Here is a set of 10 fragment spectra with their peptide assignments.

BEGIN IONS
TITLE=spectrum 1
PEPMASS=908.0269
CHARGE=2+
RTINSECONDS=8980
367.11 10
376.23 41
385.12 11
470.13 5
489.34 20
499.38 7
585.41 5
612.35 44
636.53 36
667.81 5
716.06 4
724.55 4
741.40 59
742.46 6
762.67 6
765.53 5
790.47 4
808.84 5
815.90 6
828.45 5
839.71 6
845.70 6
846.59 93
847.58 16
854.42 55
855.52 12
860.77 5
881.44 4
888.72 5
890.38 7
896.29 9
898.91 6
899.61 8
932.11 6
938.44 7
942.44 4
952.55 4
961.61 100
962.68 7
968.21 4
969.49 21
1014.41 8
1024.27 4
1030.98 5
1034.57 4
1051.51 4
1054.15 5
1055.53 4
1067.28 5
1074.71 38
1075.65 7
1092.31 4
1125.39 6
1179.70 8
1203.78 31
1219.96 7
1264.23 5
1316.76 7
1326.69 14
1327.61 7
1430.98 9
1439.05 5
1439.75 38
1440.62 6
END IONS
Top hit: (ac)-AATVNLELDPIFLK(tmt) 0.99
Calculated monoisotopic mass: 1814.0392 Da; Precursor error: +0.0 ppm; Explained intensity: 79%; Backbone bonds with an ion: 10 of 13; Protein match: Integrator complex subunit 12 (INTS12, Q96CB8); Order taken from the database: A1-T3, P10-I11
Fragment matches:
367.11	b4-H2O+
376.23	y1+
385.12	b4+
489.34	y2+
499.38	b5+
612.35	b6+
636.53	y3+
716.06	y10++
741.40	b7+
742.46	b7+ M+1
765.53	y11++
846.59	y5+
847.58	y5+ M+1
854.42	b8+
855.52	b8+ M+1
952.55	b9-NH3+
961.61	y6+
962.68	y6+ M+1
969.49	b9+
1074.71	y7+
1075.65	y7+ M+1
1179.70	b11+
1203.78	y8+
1316.76	y9+
1326.69	b12+
1327.61	b12+ M+1
1430.98	y10+
1439.75	b13+
1440.62	b13+ M+1

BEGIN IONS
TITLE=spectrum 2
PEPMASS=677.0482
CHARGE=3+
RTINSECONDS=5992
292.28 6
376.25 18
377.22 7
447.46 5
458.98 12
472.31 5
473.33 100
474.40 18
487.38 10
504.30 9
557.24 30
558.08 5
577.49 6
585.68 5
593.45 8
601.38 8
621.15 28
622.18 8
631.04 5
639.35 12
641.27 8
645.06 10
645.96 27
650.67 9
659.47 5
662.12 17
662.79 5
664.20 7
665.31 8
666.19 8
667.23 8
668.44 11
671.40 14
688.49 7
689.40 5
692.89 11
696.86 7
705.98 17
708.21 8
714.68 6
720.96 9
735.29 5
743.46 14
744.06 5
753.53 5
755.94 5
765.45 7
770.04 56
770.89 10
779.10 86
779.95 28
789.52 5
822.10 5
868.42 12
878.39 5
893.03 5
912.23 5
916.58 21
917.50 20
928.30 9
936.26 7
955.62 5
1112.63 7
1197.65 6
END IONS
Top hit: (tmt)-LHLC(cam)YPVQTSQPK(tmt) 0.99
Calculated monoisotopic mass: 2028.1232 Da; Precursor error: -0.2 ppm; Explained intensity: 52%; Backbone bonds with an ion: 9 of 12; Protein match: Tumor necrosis factor receptor superfamily member 8 (TNFRSF8, P28908); Order taken from the database: L1-L3, P6-V7
Fragment matches:
376.25	y1+
458.98	b5++
473.33	y2+
474.40	y2+ M+1
557.24	y8++ or b7++
593.45	b3+
601.38	y3+
621.15	b8++
639.35	y9++
688.49	y4+
705.98	b10-H2O++
753.53	b4+
770.04	b11-H2O++
779.10	b11++
789.52	y5+
916.58	b5+
1112.63	b7+

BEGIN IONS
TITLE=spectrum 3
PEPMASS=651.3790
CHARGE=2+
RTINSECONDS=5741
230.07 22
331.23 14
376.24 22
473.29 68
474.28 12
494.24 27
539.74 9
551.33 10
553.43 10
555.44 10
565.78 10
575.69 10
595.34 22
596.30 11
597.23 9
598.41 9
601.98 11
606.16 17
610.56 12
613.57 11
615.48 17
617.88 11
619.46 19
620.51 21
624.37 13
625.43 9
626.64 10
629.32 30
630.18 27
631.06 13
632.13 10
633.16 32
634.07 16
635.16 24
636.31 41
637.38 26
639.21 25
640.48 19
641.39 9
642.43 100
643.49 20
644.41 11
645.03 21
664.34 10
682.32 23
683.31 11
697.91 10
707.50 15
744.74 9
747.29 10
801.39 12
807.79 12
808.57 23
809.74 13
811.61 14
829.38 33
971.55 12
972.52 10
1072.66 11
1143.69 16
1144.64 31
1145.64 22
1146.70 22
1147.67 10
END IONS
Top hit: (tmt)-TYTSFPK(tmt) 0.99
Calculated monoisotopic mass: 1300.7433 Da; Precursor error: +0.1 ppm; Explained intensity: 37%; Backbone bonds with an ion: 6 of 6; Protein match: Bridge-like lipid transfer protein family member 3B (BLTP3B, A0JNW5); Order taken from the database: none
Fragment matches:
331.23	b1+
376.24	y1+
473.29	y2+
474.28	y2+ M+1
494.24	b2+
595.34	b3+
596.30	b3+ M+1
620.51	y3+
642.43	prec-H2O++
664.34	b4-H2O+
682.32	b4+
683.31	b4+ M+1
707.50	y4+
808.57	y5+
809.74	y5+ M+1
829.38	b5+
971.55	y6+

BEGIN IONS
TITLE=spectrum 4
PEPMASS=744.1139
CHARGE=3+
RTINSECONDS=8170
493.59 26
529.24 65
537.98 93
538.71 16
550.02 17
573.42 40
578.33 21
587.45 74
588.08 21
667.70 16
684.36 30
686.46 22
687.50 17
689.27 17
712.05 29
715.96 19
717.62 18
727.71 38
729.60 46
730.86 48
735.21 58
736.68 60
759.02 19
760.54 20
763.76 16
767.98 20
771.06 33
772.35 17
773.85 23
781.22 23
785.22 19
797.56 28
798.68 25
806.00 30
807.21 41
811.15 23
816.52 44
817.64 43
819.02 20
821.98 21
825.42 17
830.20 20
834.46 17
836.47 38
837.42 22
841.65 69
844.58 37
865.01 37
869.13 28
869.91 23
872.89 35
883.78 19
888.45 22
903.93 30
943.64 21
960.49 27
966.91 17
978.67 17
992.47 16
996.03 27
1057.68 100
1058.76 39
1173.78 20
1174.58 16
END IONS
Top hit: (tmt)-RPNPPPVSVPYLSPLVLR 0.90
Calculated monoisotopic mass: 2229.3200 Da; Precursor error: -0.1 ppm; Explained intensity: 27%; Backbone bonds with an ion: 6 of 17; Protein match: DENN domain-containing protein 4C (DENND4C, Q5VZ89); Order taken from the database: R1-P6, V7-S8, S13-R18
Fragment matches:
529.24	y9++
537.98	b8++
587.45	b9++
684.36	y6+
717.62	b11++
797.56	y7+
888.45	b6+
960.49	y8+
1057.68	y9+
1058.76	y9+ M+1
1173.78	b9+
1174.58	b9+ M+1

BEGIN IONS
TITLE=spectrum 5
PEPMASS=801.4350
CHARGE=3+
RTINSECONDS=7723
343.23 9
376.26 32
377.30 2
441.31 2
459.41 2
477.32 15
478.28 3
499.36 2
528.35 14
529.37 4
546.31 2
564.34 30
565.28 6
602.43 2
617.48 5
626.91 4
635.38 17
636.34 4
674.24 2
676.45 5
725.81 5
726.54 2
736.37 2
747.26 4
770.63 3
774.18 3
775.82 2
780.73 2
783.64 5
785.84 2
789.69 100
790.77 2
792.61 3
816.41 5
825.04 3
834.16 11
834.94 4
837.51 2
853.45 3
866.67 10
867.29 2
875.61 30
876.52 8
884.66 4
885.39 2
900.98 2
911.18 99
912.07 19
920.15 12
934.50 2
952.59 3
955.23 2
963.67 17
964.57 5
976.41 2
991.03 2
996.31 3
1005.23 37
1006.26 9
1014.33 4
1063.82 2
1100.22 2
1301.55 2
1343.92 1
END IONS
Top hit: (tmt)-IPC(cam)ESPPLEVVDTTASTK(tmt) 0.99
Calculated monoisotopic mass: 2401.2816 Da; Precursor error: +0.6 ppm; Explained intensity: 60%; Backbone bonds with an ion: 11 of 17; Protein match: Proliferation marker protein Ki-67 (MKI67, P46013); Order taken from the database: P2-S5, P6-E9
Fragment matches:
343.23	b1+
376.26	y1+
377.30	y1+ M+1
477.32	y2+
478.28	y2+ M+1
564.34	y3+
565.28	y3+ M+1
626.91	b9++
635.38	y4+
636.34	y4+ M+1
676.45	b10++
725.81	b11++
783.64	b12++
816.41	b5+
825.04	b13-H2O++
834.16	b13++
837.51	y6+
875.61	b14-H2O++
884.66	b14++
911.18	b15-H2O++
920.15	b15++
934.50	y7-H2O+
952.59	y7+
963.67	b16++
1005.23	b17-H2O++

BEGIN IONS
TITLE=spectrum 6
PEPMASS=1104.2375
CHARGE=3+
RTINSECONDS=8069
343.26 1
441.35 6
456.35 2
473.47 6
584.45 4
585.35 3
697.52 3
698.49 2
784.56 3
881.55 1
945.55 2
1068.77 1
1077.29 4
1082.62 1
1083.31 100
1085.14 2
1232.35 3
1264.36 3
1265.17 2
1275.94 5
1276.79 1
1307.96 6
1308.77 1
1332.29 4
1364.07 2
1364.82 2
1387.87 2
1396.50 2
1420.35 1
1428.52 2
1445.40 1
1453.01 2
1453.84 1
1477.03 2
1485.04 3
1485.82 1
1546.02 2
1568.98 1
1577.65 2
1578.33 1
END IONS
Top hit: (tmt)-LLQISPSSGTTVTSVVGFSC(cam)DGM(ox)RPEAIR 0.90
Calculated monoisotopic mass: 3309.6900 Da; Precursor error: +0.2 ppm; Explained intensity: 24%; Backbone bonds with an ion: 8 of 28; Protein match: Mitogen-activated protein kinase kinase kinase kinase 4 (MAP4K4, O95819); Order taken from the database: S7-D21, G22-E26, A27-R29
Fragment matches:
343.26	b1+
441.35	b6++
456.35	b2+
473.47	y8++
584.45	b3+
697.52	b4+
698.49	b4+ M+1
784.56	b5+
881.55	b6+
945.55	y8+
1264.36	y24++
1307.96	y25++
1428.52	y27++
1477.03	b26++
1485.04	y28++

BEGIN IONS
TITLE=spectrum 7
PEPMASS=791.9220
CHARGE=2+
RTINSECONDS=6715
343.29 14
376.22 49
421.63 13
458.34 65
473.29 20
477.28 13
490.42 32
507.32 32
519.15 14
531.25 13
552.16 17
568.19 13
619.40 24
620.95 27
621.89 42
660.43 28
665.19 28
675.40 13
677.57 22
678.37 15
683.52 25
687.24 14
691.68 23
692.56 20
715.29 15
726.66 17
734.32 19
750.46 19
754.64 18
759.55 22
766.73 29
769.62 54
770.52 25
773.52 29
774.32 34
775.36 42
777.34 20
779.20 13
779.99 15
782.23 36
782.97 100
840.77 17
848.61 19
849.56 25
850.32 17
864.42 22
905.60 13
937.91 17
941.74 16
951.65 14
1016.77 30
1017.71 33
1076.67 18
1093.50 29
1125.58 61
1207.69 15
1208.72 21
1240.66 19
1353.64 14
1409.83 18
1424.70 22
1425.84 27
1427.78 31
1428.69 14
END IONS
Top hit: (tmt)-LDFEETENK(tmt) 0.95
Calculated monoisotopic mass: 1581.8292 Da; Precursor error: +0.2 ppm; Explained intensity: 31%; Backbone bonds with an ion: 6 of 8; Protein match: Bromodomain-containing protein 8 (BRD8, Q9H0E9); Order taken from the database: F3-E4, E5-T6
Fragment matches:
343.29	b1+
376.22	y1+
458.34	b2+
473.29	y2-NH3+
490.42	y2+
619.40	y3+
620.95	y8++
734.32	b4+
782.97	prec-H2O++
849.56	y5+
1093.50	b7+
1125.58	y7+
1207.69	b8+
1240.66	y8+

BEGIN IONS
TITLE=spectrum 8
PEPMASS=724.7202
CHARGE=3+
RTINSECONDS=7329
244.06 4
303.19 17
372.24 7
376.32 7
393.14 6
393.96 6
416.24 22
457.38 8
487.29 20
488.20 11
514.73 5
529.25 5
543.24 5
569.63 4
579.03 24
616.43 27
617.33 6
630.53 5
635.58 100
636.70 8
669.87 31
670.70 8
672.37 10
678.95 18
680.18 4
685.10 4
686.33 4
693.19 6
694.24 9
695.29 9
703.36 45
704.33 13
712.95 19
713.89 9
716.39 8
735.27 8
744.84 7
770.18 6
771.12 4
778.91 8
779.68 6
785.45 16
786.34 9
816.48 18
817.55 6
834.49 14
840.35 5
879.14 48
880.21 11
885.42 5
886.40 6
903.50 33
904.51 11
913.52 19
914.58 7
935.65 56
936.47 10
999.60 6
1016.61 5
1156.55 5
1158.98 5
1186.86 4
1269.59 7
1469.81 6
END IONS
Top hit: (tmt)-GQQEIQDQLSLSEALQR 0.99
Calculated monoisotopic mass: 2171.1385 Da; Precursor error: +0.1 ppm; Explained intensity: 75%; Backbone bonds with an ion: 12 of 16; Protein match: Interferon-induced GTP-binding protein Mx1 (MX1, P20591); Order taken from the database: G1-Q3, D7-Q8, Q16-R17
Fragment matches:
303.19	y2+
416.24	y3+
457.38	b6++
487.29	y4+
543.24	b3+
579.03	b8++
616.43	y5+
617.33	y5+ M+1
630.53	y11++
635.58	b9++
669.87	b10-H2O++
672.37	b4+
678.95	b10++
686.33	y6-NH3+
694.24	y12++
703.36	y6+
704.33	y6+ M+1
778.91	b12++
785.45	b5+
786.34	b5+ M+1
816.48	y7+
817.55	y7+ M+1
834.49	b13-H2O++
879.14	b14++
903.50	y8+
904.51	y8+ M+1
913.52	b6+
914.58	b6+ M+1
935.65	b15++
1016.61	y9+
1156.55	b8+
1269.59	b9+
1469.81	b11+

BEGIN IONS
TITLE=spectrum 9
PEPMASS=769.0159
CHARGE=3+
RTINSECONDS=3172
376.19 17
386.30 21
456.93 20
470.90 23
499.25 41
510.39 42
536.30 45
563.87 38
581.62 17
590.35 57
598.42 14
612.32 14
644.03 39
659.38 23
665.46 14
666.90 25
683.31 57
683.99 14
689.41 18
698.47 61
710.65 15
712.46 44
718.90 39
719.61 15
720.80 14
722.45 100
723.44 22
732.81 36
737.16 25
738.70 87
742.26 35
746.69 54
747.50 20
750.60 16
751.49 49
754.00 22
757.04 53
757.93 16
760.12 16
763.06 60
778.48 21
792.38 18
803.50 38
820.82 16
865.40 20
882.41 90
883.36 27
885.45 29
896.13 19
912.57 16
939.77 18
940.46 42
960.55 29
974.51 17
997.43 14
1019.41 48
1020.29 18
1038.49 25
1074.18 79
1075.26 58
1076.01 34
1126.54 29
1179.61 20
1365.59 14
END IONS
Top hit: (tmt)-GVLC(cam)SGHGEC(cam)HC(cam)GEC(cam)K(tmt) 0.99
Calculated monoisotopic mass: 2304.0274 Da; Precursor error: -0.6 ppm; Explained intensity: 53%; Backbone bonds with an ion: 12 of 15; Protein match: Integrin beta-5 (ITGB5, P18084); Order taken from the database: G1-V2, L3-C4, S5-G6
Fragment matches:
376.19	y1+
386.30	b2+
470.90	b7++
499.25	b3+ or b8++
510.39	y6++
536.30	y2+
563.87	b9++
590.35	y7++
644.03	b10++
659.38	b4+
665.46	y3+
683.31	y9++
712.46	b11++
722.45	y4+
723.44	y4+ M+1
763.06	prec-H2O+++
792.38	b12++
803.50	b6+
820.82	b13++
865.40	y5-NH3+
882.41	y5+
883.36	y5+ M+1
885.45	b14++
940.46	b7+
960.55	y14++
997.43	b8+
1019.41	y6+
1020.29	y6+ M+1
1126.54	b9+
1179.61	y7+
1365.59	y9+

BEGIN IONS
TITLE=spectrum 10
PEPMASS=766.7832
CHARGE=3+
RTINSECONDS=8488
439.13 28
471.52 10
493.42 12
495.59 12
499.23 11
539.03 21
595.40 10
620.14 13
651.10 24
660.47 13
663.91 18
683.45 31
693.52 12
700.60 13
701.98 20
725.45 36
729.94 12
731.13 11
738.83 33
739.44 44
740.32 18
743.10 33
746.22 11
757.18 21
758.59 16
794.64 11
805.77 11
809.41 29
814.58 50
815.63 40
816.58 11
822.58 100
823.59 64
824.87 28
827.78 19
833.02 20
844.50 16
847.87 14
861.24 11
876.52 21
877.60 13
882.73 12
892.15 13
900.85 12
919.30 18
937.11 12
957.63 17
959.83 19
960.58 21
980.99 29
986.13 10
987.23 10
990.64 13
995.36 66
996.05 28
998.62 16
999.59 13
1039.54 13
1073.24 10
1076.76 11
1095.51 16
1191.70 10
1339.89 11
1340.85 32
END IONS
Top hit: (tmt)-VIQLMPSPIMHPLILNPR 0.90
Calculated monoisotopic mass: 2297.3319 Da; Precursor error: -1.8 ppm; Explained intensity: 33%; Backbone bonds with an ion: 8 of 17; Protein match: Transcription factor ETV6 (ETV6, P41212); Order taken from the database: V1-L4, P6-S7, I9-M10, L15-R18
Fragment matches:
499.23	y4+
595.40	y5-NH3+
651.10	y11++
683.45	b4+
725.45	y6+
738.83	b11++
743.10	y13++
814.58	b5+
822.58	y7+
823.59	y7+ M+1
900.85	b14++
998.62	b7+
1095.51	b8+
1339.89	b10+

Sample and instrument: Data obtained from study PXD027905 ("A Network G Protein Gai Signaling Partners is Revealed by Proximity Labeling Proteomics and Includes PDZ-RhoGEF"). Source species: Homo sapiens. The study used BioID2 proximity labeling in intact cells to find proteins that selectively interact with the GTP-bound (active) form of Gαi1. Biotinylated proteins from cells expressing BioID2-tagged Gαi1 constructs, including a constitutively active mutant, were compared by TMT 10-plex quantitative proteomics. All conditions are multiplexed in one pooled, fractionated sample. Reduction with DTT, chloroacetamide alkylation, trypsin digestion, C18 desalting, TMT10plex labeling, pooled, high-pH reversed-phase fractionation into 8 fractions; nano-LC C18 50 cm, Orbitrap Fusion, multinotch SPS-MS3 quantitation. For digestion, trypsin was used. Data were collected with CID fragmentation on Orbitrap Fusion. The fragment scans are low resolution (about ±0.5 m/z).